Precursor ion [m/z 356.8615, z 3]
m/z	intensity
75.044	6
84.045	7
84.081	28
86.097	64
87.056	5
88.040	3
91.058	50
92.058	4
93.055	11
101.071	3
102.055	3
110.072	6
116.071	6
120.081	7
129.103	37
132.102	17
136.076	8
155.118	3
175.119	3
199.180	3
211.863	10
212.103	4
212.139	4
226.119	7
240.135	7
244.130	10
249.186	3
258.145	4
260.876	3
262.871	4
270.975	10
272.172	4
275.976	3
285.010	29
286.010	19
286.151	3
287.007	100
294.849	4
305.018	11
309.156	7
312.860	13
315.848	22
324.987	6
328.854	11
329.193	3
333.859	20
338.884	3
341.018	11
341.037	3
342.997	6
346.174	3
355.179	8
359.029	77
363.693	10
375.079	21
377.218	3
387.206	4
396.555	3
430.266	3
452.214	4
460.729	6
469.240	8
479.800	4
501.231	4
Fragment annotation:
84.045	imm. E-H2O
84.081	imm. K-NH3
86.097	imm. L/I
87.056	imm. N
88.040	imm. D
101.071	imm. Q
102.055	imm. E
132.102	y1+
240.135	b2-H2O+
258.145	b2+
355.179	b6-NH3++
363.693	b6++
460.729	b8-NH3++
469.240	b8++
501.231	b4+
Candidate sequences:
1. KEQDKPPNL: 95%
Intensity explained: 23%
Backbone bonds with an ion: 4 of 8
From protein: Peptidyl-prolyl cis-trans isomerase-like 4 (PPIL4, Q8WUA2)
Organism: Homo sapiens
Residues whose order the peaks leave open: K1-E2, Q3-D4, K5-P6, P7-N8

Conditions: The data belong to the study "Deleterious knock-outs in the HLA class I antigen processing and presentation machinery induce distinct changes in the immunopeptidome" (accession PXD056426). The specimen is from Homo sapiens. Experimental condition: strain: HAP1; material: cultured cells; extract: HLA class I immunopeptides (W6/32 immunoprecipitation). The samples were not digested with a protease. Instrument: Q Exactive HF, HCD.